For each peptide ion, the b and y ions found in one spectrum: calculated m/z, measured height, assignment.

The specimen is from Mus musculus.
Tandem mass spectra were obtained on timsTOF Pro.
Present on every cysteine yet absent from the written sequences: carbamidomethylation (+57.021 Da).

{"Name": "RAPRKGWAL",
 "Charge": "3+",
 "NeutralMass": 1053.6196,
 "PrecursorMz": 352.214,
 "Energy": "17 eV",
 "data": [[305.201, 5, "b5^2"], [325.198, 31, "b3"], [333.712, 6, "b6^2"], [389.218, 35, "y3"], [426.751, 100, "b7^2"], [462.270, 57, "b8^2"], [574.335, 19, "y5"]]}

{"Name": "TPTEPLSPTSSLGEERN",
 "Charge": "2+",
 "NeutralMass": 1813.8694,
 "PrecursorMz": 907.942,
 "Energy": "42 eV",
 "data": [[300.155, 61, "b3"], [429.198, 100, "b4"], [526.251, 72, "b5"], [639.335, 48, "b6"], [717.353, 41, "y6"], [726.367, 48, "b7"], [804.385, 53, "y7"], [924.467, 44, "b9"], [1089.517, 59, "y10"]]}

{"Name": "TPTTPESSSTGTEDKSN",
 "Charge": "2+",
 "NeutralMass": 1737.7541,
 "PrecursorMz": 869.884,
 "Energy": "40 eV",
 "data": [[300.155, 59, "b3"], [348.188, 26, "y3"], [401.203, 100, "b4"], [463.215, 57, "y4"], [592.257, 35, "y5"], [627.298, 47, "b6"], [693.305, 29, "y6"], [714.330, 10, "b7"], [750.326, 46, "y7"], [801.362, 25, "b8"], [851.374, 26, "y8"], [888.395, 36, "b9"], [938.406, 39, "y9"], [989.442, 23, "b10"], [1025.438, 24, "y10"]]}

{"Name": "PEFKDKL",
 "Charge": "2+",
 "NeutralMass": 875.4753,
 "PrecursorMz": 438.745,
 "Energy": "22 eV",
 "data": [[374.171, 26, "b3"], [375.224, 22, "y3"], [502.266, 29, "b4"], [503.319, 22, "y4"], [617.293, 25, "b5"], [650.387, 100, "y5"], [745.388, 21, "b6"], [779.430, 99, "y6"]]}

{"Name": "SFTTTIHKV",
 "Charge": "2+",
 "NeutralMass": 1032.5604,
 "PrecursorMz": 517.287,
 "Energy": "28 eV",
 "data": [[336.155, 30, "b3"], [383.240, 72, "y3"], [437.203, 44, "b4"], [496.324, 17, "y4"], [597.372, 75, "y5"], [651.335, 34, "b6"], [698.420, 98, "y6"], [788.394, 41, "b7"], [799.467, 100, "y7"], [916.489, 42, "b8"], [946.536, 24, "y8"]]}

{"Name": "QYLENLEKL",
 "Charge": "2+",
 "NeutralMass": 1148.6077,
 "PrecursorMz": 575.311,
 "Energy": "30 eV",
 "data": [[389.239, 41, "y3"], [405.213, 38, "b3"], [502.324, 46, "y4"], [534.256, 51, "b4"], [616.366, 67, "y5"], [648.299, 51, "b5"], [745.409, 100, "y6"], [761.383, 29, "b6"], [858.493, 40, "y7"], [890.425, 38, "b7"], [1021.556, 49, "y8"]]}

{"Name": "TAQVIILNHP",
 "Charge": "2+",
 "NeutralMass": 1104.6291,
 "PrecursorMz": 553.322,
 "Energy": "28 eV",
 "data": [[301.151, 100, "b3"], [367.172, 51, "y3"], [400.219, 70, "b4"], [480.257, 82, "y4"], [593.341, 52, "y5"], [706.425, 80, "y6"], [739.471, 45, "b7"], [805.493, 57, "y7"], [933.552, 38, "y8"]]}

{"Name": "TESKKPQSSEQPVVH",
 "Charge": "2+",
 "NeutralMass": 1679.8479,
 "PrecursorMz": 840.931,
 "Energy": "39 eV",
 "data": [[451.266, 98, "y4"], [574.320, 81, "b5"], [579.325, 21, "y5"], [795.400, 100, "y7"], [799.431, 56, "b7"], [882.432, 75, "y8"], [886.463, 65, "b8"], [1102.537, 83, "b10"]]}